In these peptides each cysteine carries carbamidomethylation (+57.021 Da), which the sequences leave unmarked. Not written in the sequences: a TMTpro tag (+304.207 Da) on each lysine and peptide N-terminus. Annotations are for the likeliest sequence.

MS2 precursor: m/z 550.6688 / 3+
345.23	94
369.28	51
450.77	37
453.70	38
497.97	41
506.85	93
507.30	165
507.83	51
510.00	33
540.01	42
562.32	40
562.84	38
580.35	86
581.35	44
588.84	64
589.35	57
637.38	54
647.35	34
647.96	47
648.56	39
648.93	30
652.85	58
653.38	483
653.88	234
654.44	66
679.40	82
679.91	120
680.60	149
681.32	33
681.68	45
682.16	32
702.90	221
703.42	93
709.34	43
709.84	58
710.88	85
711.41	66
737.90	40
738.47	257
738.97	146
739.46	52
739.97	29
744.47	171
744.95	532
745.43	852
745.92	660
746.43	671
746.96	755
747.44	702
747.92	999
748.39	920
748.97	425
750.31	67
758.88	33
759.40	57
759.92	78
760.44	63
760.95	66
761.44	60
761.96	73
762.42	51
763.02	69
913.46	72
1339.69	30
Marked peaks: y3 (345.23) | y5 (637.38) | y6 (750.31) | y7 (913.46) | b1++ (369.28) | b2++ (450.77) | b3++ (507.30) | b4++ (588.84) | b5++ (653.38) | b6++ (702.90) | b7++ (738.47) | b4-NH3++ or b4-H2O++ (580.35)
Top hit: KYLYEVAR (prob. 0.90)
Modified residues: only the fixed ones; Chemical formula: C65[13C]14H126N14[15N]4O19; Share of listed intensity explained: 15%; Cleavages seen: 7 of 7; Order taken from the database: none

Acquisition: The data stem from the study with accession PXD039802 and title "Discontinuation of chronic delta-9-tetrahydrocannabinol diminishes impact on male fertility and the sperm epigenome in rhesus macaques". Species of origin: Macaca mulatta. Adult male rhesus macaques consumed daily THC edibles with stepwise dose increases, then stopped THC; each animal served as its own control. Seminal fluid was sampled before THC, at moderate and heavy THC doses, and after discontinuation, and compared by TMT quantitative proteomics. Cleaved with trypsin. The mass spectrometer used for acquisition was Orbitrap Fusion. Fragment masses are of low resolution, good to about 0.5 m/z.